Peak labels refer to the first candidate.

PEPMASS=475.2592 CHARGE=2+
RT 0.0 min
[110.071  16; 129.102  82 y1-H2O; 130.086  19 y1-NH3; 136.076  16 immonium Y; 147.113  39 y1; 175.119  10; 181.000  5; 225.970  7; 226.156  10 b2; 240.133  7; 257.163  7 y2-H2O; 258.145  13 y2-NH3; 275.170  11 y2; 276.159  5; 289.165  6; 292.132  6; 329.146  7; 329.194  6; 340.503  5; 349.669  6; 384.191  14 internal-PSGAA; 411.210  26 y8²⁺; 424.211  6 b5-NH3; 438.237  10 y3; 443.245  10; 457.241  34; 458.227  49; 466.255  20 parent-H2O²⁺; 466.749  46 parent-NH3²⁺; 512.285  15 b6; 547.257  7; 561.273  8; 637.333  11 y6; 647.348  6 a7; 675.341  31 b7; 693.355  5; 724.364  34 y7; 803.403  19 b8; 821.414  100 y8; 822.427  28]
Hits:
  KPSGAAYQK [0.99]
Mods: none
Share of listed intensity explained: 70%
Cleavages seen: 6 of 8
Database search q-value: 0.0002
Residues the ladder does not order: G4-A6

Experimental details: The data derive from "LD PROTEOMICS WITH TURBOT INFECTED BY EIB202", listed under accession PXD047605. Sample from Scophthalmus maximus. Experimental condition: material: liver lipid droplets; time: 48 hours post-injection; treatment: PBS injection (control). The digesting enzyme was trypsin. Acquisition details: instrument Q Exactive HF, fragmentation HCD.